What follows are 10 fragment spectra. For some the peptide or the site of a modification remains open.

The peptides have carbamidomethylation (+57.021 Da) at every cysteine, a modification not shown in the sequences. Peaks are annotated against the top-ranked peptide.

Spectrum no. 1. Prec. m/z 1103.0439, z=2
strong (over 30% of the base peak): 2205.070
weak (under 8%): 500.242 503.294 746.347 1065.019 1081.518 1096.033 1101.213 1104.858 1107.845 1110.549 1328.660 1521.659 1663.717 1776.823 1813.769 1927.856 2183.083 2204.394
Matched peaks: y(4) 503.294, parent 2205.070
Leading candidate: NLNSCLQQLKQEMDSLQR (60%)

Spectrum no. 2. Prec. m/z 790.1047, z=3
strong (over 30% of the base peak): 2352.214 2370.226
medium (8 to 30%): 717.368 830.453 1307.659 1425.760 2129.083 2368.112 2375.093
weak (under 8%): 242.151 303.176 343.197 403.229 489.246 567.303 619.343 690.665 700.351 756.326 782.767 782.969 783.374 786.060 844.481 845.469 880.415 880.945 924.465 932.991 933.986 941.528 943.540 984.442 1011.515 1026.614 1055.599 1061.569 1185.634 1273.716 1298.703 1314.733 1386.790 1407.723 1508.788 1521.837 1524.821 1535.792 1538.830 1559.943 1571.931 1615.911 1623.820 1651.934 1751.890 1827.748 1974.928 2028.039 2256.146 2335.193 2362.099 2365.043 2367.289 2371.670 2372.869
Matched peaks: y(3) 403.229, y(5) 717.368, y(6) 830.453, y(7) 943.540, y(9) 1185.634, y(12) 1524.821, b(8) 844.481, b(9) 941.528, b(13) 1425.760, b(14) 1538.830, b(15) 1651.934, y(5)-NH3 700.351, b(13)-H2O 1407.723, b(14)-NH3 1521.837
Leading candidate: VKTSTVDLPIENQLLWQIDR (90%)
Modifications: none | Error: +5.3 ppm | Cleavages seen: 7 of 19 | Protein's organism: Homo sapiens

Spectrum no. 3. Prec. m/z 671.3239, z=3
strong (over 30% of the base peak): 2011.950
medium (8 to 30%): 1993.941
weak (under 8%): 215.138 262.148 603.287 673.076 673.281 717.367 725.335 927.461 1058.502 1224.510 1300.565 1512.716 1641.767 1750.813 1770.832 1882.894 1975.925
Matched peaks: y(2) 262.148, y(12) 1512.716, y(13) 1641.767, y(15) 1882.894, b(14) 1750.813, a(2) 215.138, parent 2011.950
Leading candidate: ELKEVFASWRQECSSR (90%)
Modifications: only the fixed ones | Error: -4.1 ppm | Cleavages seen: 4 of 15 | Protein's organism: Homo sapiens

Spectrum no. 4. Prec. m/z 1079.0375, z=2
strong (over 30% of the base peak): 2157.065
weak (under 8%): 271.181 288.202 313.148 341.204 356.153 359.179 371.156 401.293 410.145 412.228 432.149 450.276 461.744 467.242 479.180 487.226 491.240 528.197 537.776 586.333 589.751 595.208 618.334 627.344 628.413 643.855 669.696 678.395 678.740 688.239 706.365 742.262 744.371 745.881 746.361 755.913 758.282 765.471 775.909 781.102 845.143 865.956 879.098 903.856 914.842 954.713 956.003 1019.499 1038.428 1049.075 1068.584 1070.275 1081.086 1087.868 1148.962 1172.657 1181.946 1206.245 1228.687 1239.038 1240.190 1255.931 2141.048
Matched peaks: y(2) 288.202, y(5) 628.413, y(6) 765.471, y(9) 1172.657, y(10)^2+ 643.855, y(15)^2+ 956.003, b(6) 758.282, y(14)-NH3^2+ 865.956, parent 2157.065
Leading candidate: MDYYNALNLYMHQVLIR (90%)
Modifications: none | Error: +2.7 ppm | Cleavages seen: 7 of 16 | Protein's organism: Homo sapiens

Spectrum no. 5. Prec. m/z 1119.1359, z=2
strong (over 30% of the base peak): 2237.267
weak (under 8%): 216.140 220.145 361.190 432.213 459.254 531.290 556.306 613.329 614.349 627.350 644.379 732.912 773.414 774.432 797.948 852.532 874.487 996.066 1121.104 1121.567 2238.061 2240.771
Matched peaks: y(5) 459.254, y(6) 556.306, y(7) 613.329, y(20)^2+ 996.066, b(3) 361.190, b(5) 531.290, b(6) 644.379, b(7) 773.414, b(6)-NH3 627.350, parent 2237.267
Leading candidate: FVNLGIEPPKGVLLFGPPGTGK (90%)
Modifications: none | Error: -2.1 ppm | Cleavages seen: 8 of 21 | Protein's organism: Homo sapiens

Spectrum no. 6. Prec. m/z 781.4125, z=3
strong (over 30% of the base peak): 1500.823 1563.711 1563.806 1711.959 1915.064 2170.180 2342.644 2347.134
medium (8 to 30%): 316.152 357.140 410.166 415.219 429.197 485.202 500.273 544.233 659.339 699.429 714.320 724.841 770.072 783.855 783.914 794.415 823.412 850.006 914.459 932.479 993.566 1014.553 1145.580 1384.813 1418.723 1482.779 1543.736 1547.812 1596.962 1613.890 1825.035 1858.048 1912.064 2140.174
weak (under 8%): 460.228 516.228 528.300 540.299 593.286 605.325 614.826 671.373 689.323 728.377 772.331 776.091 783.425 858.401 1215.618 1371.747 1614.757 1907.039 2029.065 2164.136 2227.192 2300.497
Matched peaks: y(13) 1384.813, y(15) 1596.962, y(17) 1858.048, y(18) 1915.064, y(19)^2+ 993.566, y(21) 2170.180, y(22) 2227.192, b(4) 357.140, b(6) 485.202, b(5)-H2O 410.166
Leading candidate: DGPSAGCTIVTALLSLAMGRPVR (90%)
Modifications: only the fixed ones | Error: -3.8 ppm | Cleavages seen: 7 of 22 | Protein's organism: Homo sapiens

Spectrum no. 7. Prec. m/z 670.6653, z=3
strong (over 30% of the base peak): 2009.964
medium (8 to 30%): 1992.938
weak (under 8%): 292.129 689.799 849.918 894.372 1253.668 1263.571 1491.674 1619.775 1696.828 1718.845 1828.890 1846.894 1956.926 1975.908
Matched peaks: y(13) 1619.775, y(14) 1718.845, y(15) 1846.894, b(2) 292.129, y(15)-H2O 1828.890, b(14)-H2O^2+ 849.918
Leading candidate: YQVWPRMEEGAQQIFK (60%)

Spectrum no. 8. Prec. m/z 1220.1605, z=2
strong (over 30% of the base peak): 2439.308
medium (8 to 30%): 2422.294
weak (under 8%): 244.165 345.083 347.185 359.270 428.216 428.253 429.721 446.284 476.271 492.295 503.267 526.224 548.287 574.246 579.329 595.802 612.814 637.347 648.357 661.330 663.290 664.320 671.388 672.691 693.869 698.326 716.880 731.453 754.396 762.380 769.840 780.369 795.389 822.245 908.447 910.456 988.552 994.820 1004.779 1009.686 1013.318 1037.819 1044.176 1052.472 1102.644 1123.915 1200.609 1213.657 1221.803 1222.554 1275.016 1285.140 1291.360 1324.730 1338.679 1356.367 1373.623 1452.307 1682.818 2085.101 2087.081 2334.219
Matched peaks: y(4) 548.287, y(6) 762.380, y(8) 988.552, y(18) 2085.101, b(4) 492.295, b(5) 579.329, b(11)^2+ 612.814, b(12) 1338.679, b(12)-NH3^2+ 661.330, parent 2439.308
Leading candidate: QLLHSCTVIATNILLVDEIMR (90%)
Modifications: only the fixed ones | Error: +1.6 ppm | Cleavages seen: 8 of 20

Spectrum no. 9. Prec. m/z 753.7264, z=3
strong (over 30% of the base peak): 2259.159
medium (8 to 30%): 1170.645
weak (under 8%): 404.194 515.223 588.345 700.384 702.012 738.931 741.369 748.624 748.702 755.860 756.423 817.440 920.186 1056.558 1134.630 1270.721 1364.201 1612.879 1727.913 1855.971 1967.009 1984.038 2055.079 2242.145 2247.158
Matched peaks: y(5) 588.345, y(10) 1170.645, y(13)^2+ 756.423, y(14) 1612.879, y(15) 1727.913, y(16) 1855.971, y(17) 1984.038, y(18) 2055.079, y(19)^2+ 1056.558, b(4) 404.194, y(17)-NH3 1967.009, b(5)-NH3 515.223, parent 2259.159
Leading candidate: FGAQQDTIEVPEKDLVDKAR (90%)
Modifications: none | Error: +1.4 ppm | Cleavages seen: 9 of 19 | Protein's organism: Homo sapiens

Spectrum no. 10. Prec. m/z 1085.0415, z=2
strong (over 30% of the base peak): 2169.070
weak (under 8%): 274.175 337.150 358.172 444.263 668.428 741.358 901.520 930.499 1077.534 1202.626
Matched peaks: y(7) 901.520, y(9) 1202.626, b(4) 358.172, y(5)-H2O 668.428, parent 2169.070
Leading candidate: SVNGLAFYDWDNTELIRR (60%)

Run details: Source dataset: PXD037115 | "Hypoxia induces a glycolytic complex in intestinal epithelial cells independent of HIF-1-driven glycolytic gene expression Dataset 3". The sample is from Homo sapiens. Protease for the digest: trypsin. Run on Q Exactive. Peaks come from MaxQuant's processed lists, in which most multiply charged fragments are given as 1+.